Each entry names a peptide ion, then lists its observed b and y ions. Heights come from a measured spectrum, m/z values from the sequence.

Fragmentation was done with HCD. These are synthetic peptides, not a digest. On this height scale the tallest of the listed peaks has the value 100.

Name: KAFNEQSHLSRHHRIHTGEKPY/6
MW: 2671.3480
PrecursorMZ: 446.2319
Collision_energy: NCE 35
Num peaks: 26
182.08 5 y1
200.14 13 b2
279.13 100 y2
295.65 1 b5²⁺
297.15 2 y5²⁺
347.21 20 b3
347.67 3 y6²⁺
407.23 5 y3
413.22 2 y10³⁺
458.91 2 y11³⁺
461.25 6 b4
472.75 1 y8²⁺
510.94 3 y12³⁺
528.27 2 b9²⁺
536.27 6 y4
539.95 10 y13³⁺
577.64 23 y14³⁺
590.29 12 b5
593.29 9 y5
619.33 3 y10²⁺
623.33 9 y15³⁺
652.34 8 y16³⁺
687.85 2 y11²⁺
694.34 2 y6
695.03 2 y17³⁺
765.91 2 y12²⁺

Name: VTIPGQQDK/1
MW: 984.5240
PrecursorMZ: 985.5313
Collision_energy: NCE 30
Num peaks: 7
390.20 5 y3
411.26 1 b4
518.26 2 y4
575.28 3 y5
672.33 100 y6
785.42 11 y7
886.46 2 y8

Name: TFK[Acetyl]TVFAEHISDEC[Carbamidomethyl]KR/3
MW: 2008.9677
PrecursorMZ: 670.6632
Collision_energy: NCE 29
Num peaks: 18
175.12 6 y1
249.12 14 b2
419.23 13 b3
520.28 2 b4
522.75 7 y8²⁺
587.27 2 y9²⁺
592.29 5 y4
622.79 12 y10²⁺
696.32 33 y11²⁺
745.86 27 y12²⁺
794.35 23 y6
796.38 78 y13²⁺
881.43 100 y14²⁺
907.43 10 y7
954.97 2 y15²⁺
1044.49 8 y8
1173.53 6 y9
1244.57 3 y10

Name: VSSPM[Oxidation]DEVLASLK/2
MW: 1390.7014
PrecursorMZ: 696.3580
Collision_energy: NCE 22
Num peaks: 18
147.11 2 y1
187.11 4 b2
260.20 2 y2
274.14 2 b3
347.23 6 y3
418.27 5 y4
531.35 3 y5
559.79 100 y10²⁺
603.31 77 y11²⁺
630.42 2 y6
646.82 9 y12²⁺
759.46 2 y7
874.49 2 y8
1021.52 1 y9
1045.49 1 b10
1118.58 9 y10
1205.61 4 y11
1292.64 2 y12

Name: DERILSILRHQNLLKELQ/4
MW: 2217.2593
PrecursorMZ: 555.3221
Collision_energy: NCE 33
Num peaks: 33
147.08 32 y1
245.08 3 b2
260.16 4 y2
357.69 8 b6²⁺
372.24 3 y6²⁺
389.20 3 y3
401.18 13 b3
454.59 20 b11³⁺
470.78 4 b8²⁺
492.61 100 b12³⁺
514.26 36 b4
517.30 19 y4
530.30 54 b13³⁺
531.31 6 y13³⁺
548.83 20 b9²⁺
568.00 12 b14³⁺
610.70 8 b15³⁺
617.36 53 b10²⁺
627.35 15 b5
630.38 21 y5
639.87 7 y10²⁺
653.71 54 b16³⁺
681.39 27 b11²⁺
691.40 57 b17³⁺
696.41 21 y11²⁺
714.38 28 b6
738.41 49 b12²⁺
752.95 8 y12²⁺
794.95 35 b13²⁺
796.47 11 y13²⁺
827.46 8 b7
851.49 64 b14²⁺
915.54 7 b15²⁺